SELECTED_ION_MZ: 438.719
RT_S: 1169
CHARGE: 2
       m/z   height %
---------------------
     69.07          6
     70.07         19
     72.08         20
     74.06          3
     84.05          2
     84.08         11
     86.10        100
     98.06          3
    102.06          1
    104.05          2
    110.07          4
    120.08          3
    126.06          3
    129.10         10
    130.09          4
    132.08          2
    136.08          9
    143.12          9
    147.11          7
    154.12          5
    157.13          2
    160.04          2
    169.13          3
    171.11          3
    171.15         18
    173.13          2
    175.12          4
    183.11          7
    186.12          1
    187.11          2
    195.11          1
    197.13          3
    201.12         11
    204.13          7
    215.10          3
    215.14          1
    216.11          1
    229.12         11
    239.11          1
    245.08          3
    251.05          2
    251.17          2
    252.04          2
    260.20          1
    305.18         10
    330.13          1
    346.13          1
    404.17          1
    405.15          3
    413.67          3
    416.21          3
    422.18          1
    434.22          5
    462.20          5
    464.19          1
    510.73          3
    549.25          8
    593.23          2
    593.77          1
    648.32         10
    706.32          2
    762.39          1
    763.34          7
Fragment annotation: 72.08: immonium V | 74.06: immonium T | 84.05: immonium E-H2O | 84.08: immonium K-NH3 | 86.10: immonium L/I | 102.06: immonium E | 129.10: y(1)-H2O | 130.09: y(1)-NH3 | 147.11: y(1) | 186.12: y(2)-H2O | 187.11: y(2)-NH3 | 201.12: a(2) | 204.13: y(2) | 215.10: internal DV | 229.12: b(2) | 245.08: internal DE | 305.18: y(3) | 330.13: internal DVD | 346.13: internal DET | 416.21: y(4)-H2O | 434.22: y(4) | 549.25: y(5) | 648.32: y(6) | 763.34: y(7)
Candidate: IDVDETGK (prob. 99%)
Mods: none | Calculated monoisotopic mass: 875.4236 Da | Share of listed intensity explained: 62% | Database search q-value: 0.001 | Observed mass: 875.423 Da | Order taken from the database: none

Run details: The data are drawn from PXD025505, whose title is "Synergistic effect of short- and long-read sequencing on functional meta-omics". Protein cleavage by trypsin. Mass spectrometer used: Q Exactive HF.